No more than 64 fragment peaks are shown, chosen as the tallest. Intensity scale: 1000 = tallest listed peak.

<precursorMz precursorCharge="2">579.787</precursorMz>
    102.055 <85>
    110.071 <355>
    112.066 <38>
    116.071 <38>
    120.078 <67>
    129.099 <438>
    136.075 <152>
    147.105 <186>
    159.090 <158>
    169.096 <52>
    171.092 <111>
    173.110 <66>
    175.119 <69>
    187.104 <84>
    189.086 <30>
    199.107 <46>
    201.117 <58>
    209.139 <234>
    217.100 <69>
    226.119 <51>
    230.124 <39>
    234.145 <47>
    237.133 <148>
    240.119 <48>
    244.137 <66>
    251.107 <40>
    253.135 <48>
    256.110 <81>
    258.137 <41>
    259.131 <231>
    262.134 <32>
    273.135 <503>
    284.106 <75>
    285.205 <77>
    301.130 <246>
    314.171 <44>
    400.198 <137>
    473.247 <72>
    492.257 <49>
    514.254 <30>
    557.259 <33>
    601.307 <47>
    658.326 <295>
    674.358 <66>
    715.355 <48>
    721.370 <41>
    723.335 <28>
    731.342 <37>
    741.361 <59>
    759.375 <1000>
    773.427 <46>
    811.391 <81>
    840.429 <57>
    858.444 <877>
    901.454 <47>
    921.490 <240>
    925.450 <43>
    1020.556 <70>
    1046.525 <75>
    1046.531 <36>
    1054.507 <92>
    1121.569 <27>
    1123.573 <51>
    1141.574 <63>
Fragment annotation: 759.375 y8; 858.444 y9; 273.135 a2; 658.326 y7; 301.130 b2; 159.090 imm(W); 400.198 b3; 284.106 b2-17; 473.247 y5; 175.119 y1; 741.361 y8-18; 840.429 y9-18; 601.307 y6; 514.254 y10-17^2
Potential peptides:
1) NWVTGQGSGPR (99%)
Modifications: none | Calculated mass: 1157.5578 Da | Intensity explained: 46% | Bond coverage: 6 of 10 | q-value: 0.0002 | Neutral mass: 1157.559 Da | Cleavage: one end was not made by the enzyme | Order not fixed by the main ion series: N1-W2, G7-P10

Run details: Digestion protease: trypsin.